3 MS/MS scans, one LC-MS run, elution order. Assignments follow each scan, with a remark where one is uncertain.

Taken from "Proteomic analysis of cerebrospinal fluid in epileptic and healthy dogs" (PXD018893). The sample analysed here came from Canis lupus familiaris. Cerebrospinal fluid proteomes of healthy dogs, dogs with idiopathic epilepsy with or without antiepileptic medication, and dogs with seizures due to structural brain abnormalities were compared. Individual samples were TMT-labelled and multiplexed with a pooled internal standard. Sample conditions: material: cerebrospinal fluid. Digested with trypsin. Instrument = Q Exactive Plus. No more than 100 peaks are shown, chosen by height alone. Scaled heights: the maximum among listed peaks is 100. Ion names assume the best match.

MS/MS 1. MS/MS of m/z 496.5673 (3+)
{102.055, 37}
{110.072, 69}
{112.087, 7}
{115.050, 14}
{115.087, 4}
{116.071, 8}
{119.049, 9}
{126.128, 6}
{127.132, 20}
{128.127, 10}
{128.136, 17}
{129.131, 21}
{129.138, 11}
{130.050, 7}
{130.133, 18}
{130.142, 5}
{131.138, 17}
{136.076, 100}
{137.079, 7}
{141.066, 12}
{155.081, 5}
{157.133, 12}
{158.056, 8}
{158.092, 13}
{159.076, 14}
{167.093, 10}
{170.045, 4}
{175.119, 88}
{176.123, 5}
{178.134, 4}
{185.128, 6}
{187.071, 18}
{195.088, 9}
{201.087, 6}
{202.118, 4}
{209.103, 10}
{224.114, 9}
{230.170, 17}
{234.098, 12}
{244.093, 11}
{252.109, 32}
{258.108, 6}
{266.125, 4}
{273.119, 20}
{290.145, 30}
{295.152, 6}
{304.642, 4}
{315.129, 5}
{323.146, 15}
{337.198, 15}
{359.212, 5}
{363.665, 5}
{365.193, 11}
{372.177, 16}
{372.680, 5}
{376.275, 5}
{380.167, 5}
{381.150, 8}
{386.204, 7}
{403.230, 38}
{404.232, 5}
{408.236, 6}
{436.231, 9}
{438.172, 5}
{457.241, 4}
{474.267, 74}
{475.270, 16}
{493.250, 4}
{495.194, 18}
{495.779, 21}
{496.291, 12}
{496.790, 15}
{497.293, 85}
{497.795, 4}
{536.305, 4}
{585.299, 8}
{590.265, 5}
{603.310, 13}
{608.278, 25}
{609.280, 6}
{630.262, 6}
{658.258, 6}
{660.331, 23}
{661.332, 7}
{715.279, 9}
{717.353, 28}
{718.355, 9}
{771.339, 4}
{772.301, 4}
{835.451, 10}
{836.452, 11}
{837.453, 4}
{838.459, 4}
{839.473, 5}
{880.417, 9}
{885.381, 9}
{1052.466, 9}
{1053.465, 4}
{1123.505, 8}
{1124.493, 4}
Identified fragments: 175.119 y1, 290.145 y2, 403.230 y3, 202.118 y3++, 474.267 y4, 603.310 y5, 660.331 y6, 717.353 y7, 880.417 y8, 1052.466 y10, 1123.505 y11, 365.193 b4, 436.231 b5, 493.250 b6, 608.278 b7, 304.642 b7++, 771.339 b8, 885.381 b10, 158.092 y1-NH3, 273.119 y2-NH3, 386.204 y3-NH3, 457.241 y4-NH3, 585.299 y5-H2O, 590.265 b7-H2O, 337.198 a4, 408.236 a5, 115.050 int GG, 157.133 int AL-CO, 159.076 int GE-CO, 167.093 int GH-CO, 185.128 int AL, 187.071 int GE, 195.088 int GH, 201.087 int EA, 209.103 int HA, 244.093 int AGD, 252.109 int GGH, 258.108 int GEA, 266.125 int GHA, 315.129 int GGEA, 323.146 int GGHA, 381.150 int HAGD, 102.055 imm E, 110.072 imm H, 112.087 imm R-NH3, 136.076 imm Y, 126.128 reporter, 127.132 reporter, 128.127 reporter, 128.136 reporter, 129.131 reporter, 129.138 reporter, 130.133 reporter, 130.142 reporter, 131.138 reporter, 137.079 imm Y 13C, 176.123 y1 13C, 404.232 y3 13C, 475.270 y4 13C, 609.280 b7 13C, 661.332 y6 13C, 718.355 y7 13C, 1053.465 y10 13C
Peptide call: IGGHAGDYGGEALDR
Reliability: confident, 99%
Modified residues: none; Formula: C62H94N20O23; Precursor neutral mass: 1486.680 Da

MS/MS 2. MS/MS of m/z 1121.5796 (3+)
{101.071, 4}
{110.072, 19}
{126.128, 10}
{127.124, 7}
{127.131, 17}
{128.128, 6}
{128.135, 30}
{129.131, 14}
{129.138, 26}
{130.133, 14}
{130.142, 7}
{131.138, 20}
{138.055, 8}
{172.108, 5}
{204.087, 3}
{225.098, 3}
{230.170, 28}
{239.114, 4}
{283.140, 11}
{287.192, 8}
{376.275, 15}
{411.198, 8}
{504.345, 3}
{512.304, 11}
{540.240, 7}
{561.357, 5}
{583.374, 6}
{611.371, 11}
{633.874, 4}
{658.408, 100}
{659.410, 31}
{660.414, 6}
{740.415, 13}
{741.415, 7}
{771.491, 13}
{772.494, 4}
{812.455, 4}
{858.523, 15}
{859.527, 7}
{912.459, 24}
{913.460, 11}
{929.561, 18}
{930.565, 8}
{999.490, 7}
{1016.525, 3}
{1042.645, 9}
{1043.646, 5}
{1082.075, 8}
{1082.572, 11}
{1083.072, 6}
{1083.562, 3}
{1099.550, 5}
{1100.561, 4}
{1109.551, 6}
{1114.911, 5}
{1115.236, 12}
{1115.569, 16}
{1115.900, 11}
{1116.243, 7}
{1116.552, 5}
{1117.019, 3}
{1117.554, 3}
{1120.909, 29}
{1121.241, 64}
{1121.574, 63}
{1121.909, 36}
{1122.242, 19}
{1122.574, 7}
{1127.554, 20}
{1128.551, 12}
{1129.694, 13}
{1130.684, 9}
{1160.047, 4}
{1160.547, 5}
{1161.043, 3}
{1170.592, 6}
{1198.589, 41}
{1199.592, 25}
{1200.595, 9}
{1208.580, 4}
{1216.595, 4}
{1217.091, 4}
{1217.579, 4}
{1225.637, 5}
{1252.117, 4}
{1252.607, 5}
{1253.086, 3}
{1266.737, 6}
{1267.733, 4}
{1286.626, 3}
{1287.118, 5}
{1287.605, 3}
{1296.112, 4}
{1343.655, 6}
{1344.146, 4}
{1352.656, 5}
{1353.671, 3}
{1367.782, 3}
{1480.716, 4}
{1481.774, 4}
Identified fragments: 376.275 y1, 561.357 y3, 658.408 y4, 771.491 y5, 858.523 y6, 929.561 y7, 1042.645 y8, 1266.737 y10, 633.874 y10++, 1367.782 y11, 812.455 y14++, 1082.075 y19++, 287.192 b1, 512.304 b3, 611.371 b4, 740.415 b5, 912.459 b7, 999.490 b8, 1127.554 b9, 1198.589 b10, 1352.656 b12, 1480.716 b13, 1160.047 b21++, 1216.595 b22++, 1252.117 b23++, 1109.551 b9-H2O, 1286.626 b24-H2O++, 1343.655 b25-NH3++, 583.374 a4, 1099.550 a9, 1170.592 a10, 1114.911 prec-H2O+++, 1115.236 prec-NH3+++, 1120.909 prec+++, 225.098 int HS, 239.114 int TH, 283.140 int PGQ, 411.198 int PGQQ, 540.240 int PGQQE, 101.071 imm Q, 110.072 imm H, 230.170 intact tag, 126.128 reporter, 127.124 reporter, 127.131 reporter, 128.128 reporter, 128.135 reporter, 129.131 reporter, 129.138 reporter, 130.133 reporter, 130.142 reporter, 131.138 reporter, 659.410 y4 13C, 660.414 y4 13C2, 741.415 b5 13C, 772.494 y5 13C, 859.527 y6 13C, 913.460 b7 13C, 930.565 y7 13C, 1043.646 y8 13C, 1082.572 y19++ 13C, 1083.072 y19++ 13C2, 1100.561 a9 13C, 1115.569 prec-NH3+++ 13C, 1115.900 prec-NH3+++ 13C2, 1116.243 prec-NH3+++ 13C3, 1121.241 prec+++ 13C, 1121.574 prec+++ 13C2, 1121.909 prec+++ 13C3, 1128.551 b9 13C, 1160.547 b21++ 13C, 1161.043 b21++ 13C2, 1199.592 b10 13C, 1200.595 b10 13C2, 1217.091 b22++ 13C, 1267.733 y10 13C, 1287.118 b24-H2O++ 13C, 1344.146 b25-NH3++ 13C, 1353.671 b12 13C
Peptide call: [+229.1629]-GPQVEGDSQAPGQQEAANTHSLASLPGQK[+229.1629] with an M+2 precursor
Reliability: confident, 99%
Modified residues: a TMT 6/10/11-plex tag on the N-terminus and a TMT 6/10/11-plex tag on K29; Formula: C136[13C]8H232N40[15N]2O50; Precursor neutral mass: 3361.717 Da (M+2 peak)

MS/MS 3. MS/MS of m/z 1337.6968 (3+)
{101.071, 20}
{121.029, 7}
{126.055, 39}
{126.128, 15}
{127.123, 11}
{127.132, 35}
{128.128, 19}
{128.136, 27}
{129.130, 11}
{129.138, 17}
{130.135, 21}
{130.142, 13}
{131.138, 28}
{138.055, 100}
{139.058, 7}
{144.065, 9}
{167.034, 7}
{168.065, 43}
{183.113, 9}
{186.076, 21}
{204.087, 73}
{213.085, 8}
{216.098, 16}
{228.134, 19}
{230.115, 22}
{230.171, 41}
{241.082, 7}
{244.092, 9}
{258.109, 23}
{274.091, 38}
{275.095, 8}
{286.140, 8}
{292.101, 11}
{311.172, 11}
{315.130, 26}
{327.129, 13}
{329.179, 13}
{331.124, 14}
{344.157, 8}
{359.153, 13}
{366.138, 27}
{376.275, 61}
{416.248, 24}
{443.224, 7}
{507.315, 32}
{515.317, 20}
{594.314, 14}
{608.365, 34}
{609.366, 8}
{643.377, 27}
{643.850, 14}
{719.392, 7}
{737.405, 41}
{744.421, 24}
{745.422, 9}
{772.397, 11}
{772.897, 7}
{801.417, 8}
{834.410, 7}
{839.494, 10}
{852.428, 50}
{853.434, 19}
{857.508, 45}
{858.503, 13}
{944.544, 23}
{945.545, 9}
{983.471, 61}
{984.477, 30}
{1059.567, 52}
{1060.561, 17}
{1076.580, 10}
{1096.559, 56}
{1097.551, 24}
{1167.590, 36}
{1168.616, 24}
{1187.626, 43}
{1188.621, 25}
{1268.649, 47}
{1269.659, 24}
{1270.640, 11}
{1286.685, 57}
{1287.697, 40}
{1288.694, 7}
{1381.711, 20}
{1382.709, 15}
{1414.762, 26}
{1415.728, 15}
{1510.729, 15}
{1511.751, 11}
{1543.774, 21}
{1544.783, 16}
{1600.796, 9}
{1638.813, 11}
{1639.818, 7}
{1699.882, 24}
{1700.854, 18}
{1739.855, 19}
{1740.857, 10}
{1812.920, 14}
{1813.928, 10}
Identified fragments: 376.275 y1, 507.315 y2, 608.365 y3, 737.405 y4, 852.428 y5, 416.248 b1, 515.317 b2, 643.377 b3, 744.421 b4, 857.508 b5, 944.544 b6, 1059.567 b7, 1187.626 b8, 1286.685 b9, 1414.762 b10, 1543.774 b11, 1600.796 b12, 1699.882 b13, 719.392 y4-H2O, 834.410 y5-H2O, 1739.855 y29-NH3++, 839.494 b5-H2O, 286.140 int EGV, 311.172 int VQT-H2O, 315.130 int QEG, 329.179 int VQT, 331.124 int SDQ, 344.157 int NTQ, 359.153 int TQE, 443.224 int NTQV, 101.071 imm Q, 230.171 intact tag, 126.128 reporter, 127.123 reporter, 127.132 reporter, 128.128 reporter, 128.136 reporter, 129.130 reporter, 129.138 reporter, 130.135 reporter, 130.142 reporter, 131.138 reporter, 609.366 y3 13C, 745.422 b4 13C, 853.434 y5 13C, 945.545 b6 13C, 1060.561 b7 13C, 1188.621 b8 13C, 1287.697 b9 13C, 1288.694 b9 13C2, 1544.783 b11 13C
Peptide call: [+229.1629]-WVQTLSDQVQEGVLNTQVTQELTALM[+15.9949]DETMK[+229.1629] with an M+1 precursor
Reliability: leaning, 80%
Precursor neutral mass: 4010.069 Da (M+1 peak)